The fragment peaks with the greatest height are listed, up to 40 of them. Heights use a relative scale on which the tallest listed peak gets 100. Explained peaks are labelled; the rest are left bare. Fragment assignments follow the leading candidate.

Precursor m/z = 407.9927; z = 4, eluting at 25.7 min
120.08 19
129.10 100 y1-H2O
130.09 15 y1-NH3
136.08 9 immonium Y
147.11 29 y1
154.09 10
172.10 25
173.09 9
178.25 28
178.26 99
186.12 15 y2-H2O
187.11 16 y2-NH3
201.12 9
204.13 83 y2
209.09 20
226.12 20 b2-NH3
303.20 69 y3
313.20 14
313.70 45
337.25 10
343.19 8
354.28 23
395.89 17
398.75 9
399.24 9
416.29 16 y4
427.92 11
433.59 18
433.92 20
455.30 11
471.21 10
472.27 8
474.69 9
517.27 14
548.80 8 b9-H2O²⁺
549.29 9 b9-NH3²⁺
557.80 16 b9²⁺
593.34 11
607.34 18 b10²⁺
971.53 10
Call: NKSKYHLKDVIVGK (90%)
Elemental formula: C74H125N21O20; Theoretical neutral mass: 1627.9410 Da; Precursor error: +0.4 ppm; Share of listed intensity explained: 47%; Bonds covered: 5 of 13; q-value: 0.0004

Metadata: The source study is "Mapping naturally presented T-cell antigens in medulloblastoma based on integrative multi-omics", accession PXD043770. Organism: Homo sapiens. Conditions of this sample: material: brain tumor tissue; clinical group: medulloblastoma; extract: HLA class II immunoprecipitation (Tü39 and L243). Enzyme: none (no digestion step). The spectra come from Orbitrap Fusion Lumos, and fragmentation was by HCD.